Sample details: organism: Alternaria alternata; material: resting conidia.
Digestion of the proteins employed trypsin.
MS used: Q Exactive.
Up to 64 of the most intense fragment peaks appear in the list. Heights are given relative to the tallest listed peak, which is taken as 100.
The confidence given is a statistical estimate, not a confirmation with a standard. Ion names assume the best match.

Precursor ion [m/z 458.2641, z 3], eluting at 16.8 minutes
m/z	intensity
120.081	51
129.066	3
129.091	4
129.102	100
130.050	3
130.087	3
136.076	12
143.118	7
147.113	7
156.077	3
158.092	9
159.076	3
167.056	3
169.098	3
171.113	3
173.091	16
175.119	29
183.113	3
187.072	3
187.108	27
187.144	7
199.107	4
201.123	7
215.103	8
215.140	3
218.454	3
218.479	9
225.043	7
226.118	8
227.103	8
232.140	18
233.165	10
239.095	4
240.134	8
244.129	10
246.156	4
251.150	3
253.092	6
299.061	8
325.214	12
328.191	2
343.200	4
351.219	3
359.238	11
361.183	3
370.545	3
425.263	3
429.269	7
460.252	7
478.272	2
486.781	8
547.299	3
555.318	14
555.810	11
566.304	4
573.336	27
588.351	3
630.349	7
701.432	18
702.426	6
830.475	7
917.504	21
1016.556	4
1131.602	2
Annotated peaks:
175.119 y(1) +R
246.156 y(2) +A
359.238 y(3) +L
573.336 y(5) +DV
701.432 y(6) +K
351.219 y(6)(2+)
830.475 y(7) +E
917.504 y(8) +S
1131.602 y(10) +DV
566.304 y(10)(2+)
630.349 y(11)(2+) +K
158.092 y(1)-NH3
555.318 y(5)-H2O
555.810 b(10)-NH3(2+)
343.200 internal KDV
First choice: IKDVSEKDVLAR (prob. 99%)
PTMs: none; Formula: C59H105N17O20; Calculated mass: 1371.7722 Da; Precursor error: -1.2 ppm; Bonds covered: 9 of 11; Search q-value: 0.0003; Residues the ladder does not order: D3-V4, D8-V9